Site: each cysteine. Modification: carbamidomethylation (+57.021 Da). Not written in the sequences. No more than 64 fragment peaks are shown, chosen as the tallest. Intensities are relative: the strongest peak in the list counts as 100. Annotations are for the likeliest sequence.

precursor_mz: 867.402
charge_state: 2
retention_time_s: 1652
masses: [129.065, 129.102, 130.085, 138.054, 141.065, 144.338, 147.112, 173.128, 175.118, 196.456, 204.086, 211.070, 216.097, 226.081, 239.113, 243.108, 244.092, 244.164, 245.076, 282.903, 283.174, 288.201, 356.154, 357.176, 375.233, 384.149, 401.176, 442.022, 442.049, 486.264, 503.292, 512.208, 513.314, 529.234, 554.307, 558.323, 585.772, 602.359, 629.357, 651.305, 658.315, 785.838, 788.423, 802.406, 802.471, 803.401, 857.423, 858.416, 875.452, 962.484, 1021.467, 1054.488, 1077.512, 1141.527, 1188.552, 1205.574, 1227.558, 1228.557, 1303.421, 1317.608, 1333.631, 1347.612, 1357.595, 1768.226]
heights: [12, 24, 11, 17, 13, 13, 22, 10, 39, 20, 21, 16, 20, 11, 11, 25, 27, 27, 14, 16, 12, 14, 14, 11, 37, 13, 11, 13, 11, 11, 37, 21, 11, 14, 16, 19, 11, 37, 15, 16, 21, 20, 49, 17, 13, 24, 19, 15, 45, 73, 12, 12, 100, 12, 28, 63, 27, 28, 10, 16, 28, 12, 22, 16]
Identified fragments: 175.118 -> y1 +R | 288.201 -> y2 +L | 375.233 -> y3 +S | 503.292 -> y4 +Q | 602.359 -> y5 +V | 788.423 -> y7 +GE | 875.452 -> y8 +S | 962.484 -> y9 +S | 1077.512 -> y10 +D | 1205.574 -> y11 +Q | 1333.631 -> y12 +Q | 401.176 -> b5 | 529.234 -> b6 +Q | 486.264 -> y4-NH3 | 1188.552 -> y11-NH3 | 658.315 -> y12-H2O^2 | 141.065 -> b2-H2O | 384.149 -> b5-NH3 | 512.208 -> b6-NH3 | 129.065 -> int. AG | 216.097 -> int. QS | 243.108 -> int. NQ | 244.092 -> int. QD | 357.176 -> int. EVQ
Peptide: ASAGNQQDSSGEVQSLR
Confidence: confident, 99%
Modifications: none
Chemical formula: C67H112N24O30
Calculated mass: 1732.7976 Da
Explained intensity: 54%
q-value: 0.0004
Protein match: Coronin (coro1a, A0A671Y936)
Order not shown by the fragments: A1-N5, G11-E12

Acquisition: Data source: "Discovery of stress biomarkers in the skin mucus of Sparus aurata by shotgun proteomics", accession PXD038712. This sample is of Sparus aurata origin. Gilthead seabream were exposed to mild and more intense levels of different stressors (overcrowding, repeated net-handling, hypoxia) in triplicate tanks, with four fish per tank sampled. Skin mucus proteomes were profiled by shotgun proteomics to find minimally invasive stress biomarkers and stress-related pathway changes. Sample details: material: skin mucus; treatment: hypoxia. The digestion used trypsin. Note that the instrument was Q Exactive.